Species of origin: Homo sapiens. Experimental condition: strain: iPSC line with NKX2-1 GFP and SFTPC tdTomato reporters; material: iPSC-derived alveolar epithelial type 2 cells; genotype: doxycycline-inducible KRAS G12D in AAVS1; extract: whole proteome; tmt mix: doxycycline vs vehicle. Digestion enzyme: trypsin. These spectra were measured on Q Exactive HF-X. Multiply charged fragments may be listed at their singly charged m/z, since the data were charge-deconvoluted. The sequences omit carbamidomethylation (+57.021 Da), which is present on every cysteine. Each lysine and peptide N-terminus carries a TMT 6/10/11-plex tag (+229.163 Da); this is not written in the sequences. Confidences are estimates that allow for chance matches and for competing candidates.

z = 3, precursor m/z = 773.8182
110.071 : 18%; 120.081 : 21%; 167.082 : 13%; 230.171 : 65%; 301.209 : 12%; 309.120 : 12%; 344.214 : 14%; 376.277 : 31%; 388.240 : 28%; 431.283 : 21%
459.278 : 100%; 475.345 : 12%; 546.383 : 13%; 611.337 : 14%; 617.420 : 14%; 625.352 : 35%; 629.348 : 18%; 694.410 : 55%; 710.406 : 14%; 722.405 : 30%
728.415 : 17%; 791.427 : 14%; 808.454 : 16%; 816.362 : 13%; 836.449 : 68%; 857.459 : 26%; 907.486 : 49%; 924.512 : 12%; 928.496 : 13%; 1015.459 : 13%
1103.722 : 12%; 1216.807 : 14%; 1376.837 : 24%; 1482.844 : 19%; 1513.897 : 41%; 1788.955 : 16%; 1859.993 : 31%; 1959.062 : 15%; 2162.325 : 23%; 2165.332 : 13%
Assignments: y1 +K = 376.277 | tag ion = 230.171
Proposed peptide: SLLSAEEAAKQKK (prob. 0.60)